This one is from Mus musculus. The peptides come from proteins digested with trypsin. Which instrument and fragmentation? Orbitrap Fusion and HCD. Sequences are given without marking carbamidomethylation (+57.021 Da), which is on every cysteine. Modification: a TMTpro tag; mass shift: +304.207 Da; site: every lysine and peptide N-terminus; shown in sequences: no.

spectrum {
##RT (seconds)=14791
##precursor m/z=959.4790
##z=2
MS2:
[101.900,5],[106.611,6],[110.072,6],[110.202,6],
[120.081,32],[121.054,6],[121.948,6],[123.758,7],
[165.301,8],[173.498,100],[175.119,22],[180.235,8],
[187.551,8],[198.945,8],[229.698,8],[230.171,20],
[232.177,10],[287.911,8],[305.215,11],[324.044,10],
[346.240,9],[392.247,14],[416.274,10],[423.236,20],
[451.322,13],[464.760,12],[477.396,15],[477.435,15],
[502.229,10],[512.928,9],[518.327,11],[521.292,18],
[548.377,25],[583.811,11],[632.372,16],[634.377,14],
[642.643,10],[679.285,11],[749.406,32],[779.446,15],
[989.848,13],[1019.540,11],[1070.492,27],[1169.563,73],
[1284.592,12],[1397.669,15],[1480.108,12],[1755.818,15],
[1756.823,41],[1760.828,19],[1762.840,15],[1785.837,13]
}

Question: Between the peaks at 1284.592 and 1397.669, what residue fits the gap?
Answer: Gap: 113.077 | Match: leucine or isoleucine (L/I) | Residue mass: 113.084

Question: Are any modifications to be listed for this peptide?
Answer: Modifications to report: none.

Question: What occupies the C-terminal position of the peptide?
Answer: Arginine, written R.

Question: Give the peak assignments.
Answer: 120.081 (immonium F); 175.119 (y1); 305.215 (tag ion); 392.247 (b1); 423.236 (y3); 521.292 (b2); 634.377 (b3); 749.406 (b4); 1019.540 (b7); 1070.492 (y9); 1169.563 (y10); 1284.592 (y11); 1397.669 (y12)

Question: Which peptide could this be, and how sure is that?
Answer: SELDVGNFAEEFTR (99%)

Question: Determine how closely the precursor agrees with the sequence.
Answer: Theoretical m/z 959.4793; mass error -0.3 ppm.

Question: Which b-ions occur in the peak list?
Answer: b1, b2, b3, b4 and b7.

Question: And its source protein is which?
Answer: Ribosomal protein S6 kinase alpha-4 (Rps6ka4, Q9Z2B9), residues 324 to 337.